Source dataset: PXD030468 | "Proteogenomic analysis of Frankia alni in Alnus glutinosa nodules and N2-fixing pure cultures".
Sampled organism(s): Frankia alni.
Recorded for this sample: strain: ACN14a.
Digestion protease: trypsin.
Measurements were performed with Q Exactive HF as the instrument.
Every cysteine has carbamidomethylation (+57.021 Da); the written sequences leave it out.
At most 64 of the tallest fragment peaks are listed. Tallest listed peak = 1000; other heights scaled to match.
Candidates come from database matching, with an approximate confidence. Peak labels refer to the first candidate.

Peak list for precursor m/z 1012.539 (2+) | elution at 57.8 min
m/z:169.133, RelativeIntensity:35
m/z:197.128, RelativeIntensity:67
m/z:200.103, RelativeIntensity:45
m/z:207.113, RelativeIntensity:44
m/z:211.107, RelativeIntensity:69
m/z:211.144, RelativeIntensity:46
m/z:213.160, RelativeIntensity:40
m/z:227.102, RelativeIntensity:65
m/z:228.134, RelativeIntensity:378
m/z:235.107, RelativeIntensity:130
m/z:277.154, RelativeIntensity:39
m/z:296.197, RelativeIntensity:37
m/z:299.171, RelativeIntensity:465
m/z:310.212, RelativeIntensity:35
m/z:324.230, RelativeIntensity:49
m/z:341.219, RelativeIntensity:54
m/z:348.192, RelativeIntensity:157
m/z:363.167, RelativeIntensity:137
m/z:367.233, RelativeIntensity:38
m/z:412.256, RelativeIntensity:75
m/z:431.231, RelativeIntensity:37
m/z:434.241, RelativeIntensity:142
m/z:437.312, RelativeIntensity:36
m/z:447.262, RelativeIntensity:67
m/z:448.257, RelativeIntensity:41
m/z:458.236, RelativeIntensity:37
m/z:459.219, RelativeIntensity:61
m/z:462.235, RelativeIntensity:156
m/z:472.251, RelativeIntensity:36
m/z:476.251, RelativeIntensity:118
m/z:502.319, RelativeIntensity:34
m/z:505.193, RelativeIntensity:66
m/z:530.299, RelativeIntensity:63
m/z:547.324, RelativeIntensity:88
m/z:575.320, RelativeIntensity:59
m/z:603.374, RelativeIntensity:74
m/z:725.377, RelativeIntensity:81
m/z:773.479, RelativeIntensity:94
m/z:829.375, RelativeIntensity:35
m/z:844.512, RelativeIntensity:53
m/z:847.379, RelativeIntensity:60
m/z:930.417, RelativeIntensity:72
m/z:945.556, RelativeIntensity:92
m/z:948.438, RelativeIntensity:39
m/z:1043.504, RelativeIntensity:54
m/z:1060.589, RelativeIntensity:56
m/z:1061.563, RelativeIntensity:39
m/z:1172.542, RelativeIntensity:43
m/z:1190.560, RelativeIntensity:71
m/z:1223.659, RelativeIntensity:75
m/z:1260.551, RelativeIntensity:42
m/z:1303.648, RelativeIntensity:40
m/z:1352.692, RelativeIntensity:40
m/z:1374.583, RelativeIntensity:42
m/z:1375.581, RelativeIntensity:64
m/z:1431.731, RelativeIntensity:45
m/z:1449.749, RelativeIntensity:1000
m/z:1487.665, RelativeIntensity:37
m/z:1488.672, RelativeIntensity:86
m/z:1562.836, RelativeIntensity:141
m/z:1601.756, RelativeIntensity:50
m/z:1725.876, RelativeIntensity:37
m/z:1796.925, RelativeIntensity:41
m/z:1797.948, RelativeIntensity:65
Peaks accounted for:
  502.319 y4
  603.374 y5 +T
  773.479 y7 +GL
  844.512 y8 +A
  945.556 y9 +T
  1060.589 y10 +D
  1223.659 y11 +Y
  1352.692 y12 +E
  1449.749 y13 +P
  725.377 y13 2+
  1562.836 y14 +L
  1725.876 y15 +Y
  1796.925 y16 +A
  228.134 b2 +VQ
  299.171 b3 +A
  462.235 b4 +Y
  575.320 b5 +L
  1431.731 y13-H2O
  211.107 b2-NH3
  434.241 a4
  547.324 a5
  200.103 internal-QA
  207.113 internal-AY-CO
  211.144 internal-LP
  227.102 internal-PE
  235.107 internal-AY
  277.154 internal-YL
  348.192 internal-AYL
  363.167 internal-QAY
  476.251 internal-QAYL
  505.193 internal-PEYD
Best match: VQAYLPEYDTAGLTIEIK (0.90)
PTMs: none
Molecular formula: C93H146N20O30
Calculated mass: 2023.0514 Da
Matched intensity: 71%
Bond coverage: 12 of 17
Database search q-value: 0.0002
From protein: Isocitrate dehydrogenase [NADP] (icd, Q0RKL6)
Location: 500-517
Organism: Frankia alni
Observed mass: 2023.063 Da
Order not shown by the fragments: V1-Q2, G12-L13, I15-K18